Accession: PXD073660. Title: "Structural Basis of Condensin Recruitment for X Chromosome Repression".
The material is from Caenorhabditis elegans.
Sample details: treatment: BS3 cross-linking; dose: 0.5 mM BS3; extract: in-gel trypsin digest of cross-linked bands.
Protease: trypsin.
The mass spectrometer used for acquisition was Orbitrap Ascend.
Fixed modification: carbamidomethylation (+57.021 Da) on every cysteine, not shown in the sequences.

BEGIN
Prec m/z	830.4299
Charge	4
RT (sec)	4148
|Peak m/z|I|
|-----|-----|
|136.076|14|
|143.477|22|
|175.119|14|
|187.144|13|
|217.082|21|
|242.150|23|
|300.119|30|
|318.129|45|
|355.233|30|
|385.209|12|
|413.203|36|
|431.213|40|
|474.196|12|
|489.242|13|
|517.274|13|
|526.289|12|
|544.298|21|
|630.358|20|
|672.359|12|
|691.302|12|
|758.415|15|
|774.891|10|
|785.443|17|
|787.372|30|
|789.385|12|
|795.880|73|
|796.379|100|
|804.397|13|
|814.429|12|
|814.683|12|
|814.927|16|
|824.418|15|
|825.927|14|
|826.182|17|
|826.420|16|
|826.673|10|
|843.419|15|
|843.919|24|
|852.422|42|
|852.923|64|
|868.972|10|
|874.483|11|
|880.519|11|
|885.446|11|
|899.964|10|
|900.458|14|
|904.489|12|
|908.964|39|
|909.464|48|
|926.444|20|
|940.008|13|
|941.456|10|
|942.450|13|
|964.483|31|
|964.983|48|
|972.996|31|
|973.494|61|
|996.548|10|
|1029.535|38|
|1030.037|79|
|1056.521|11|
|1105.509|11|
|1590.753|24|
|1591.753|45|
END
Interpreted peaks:
* 175.119 = y1 +R
* 517.274 = y4 +VQD
* 630.358 = y5 +I
* 758.415 = y6 +Q
* 774.891 = y13 2+
* 843.419 = y14 2+ +H
* 899.964 = y15 2+ +L
* 1030.037 = y17 2+ +FL
* 787.372 = b7
* 1056.521 = b10-H2O
* 814.429 = precursor-CH4SO 4+
* 825.927 = precursor-H2O 4+
* 814.683 = precursor-CH4SO 4+ isotope
* 814.927 = precursor-CH4SO 4+ 2nd isotope
* 826.182 = precursor-H2O 4+ isotope
* 843.919 = y14 2+ isotope
Proposed peptides:
1) M[+15.9949]GETVRPSSIVSFLLHIANENNLQIVQDR and a sodium ion in place of a proton (+21.982 Da), position not fixed by the fragments [40%]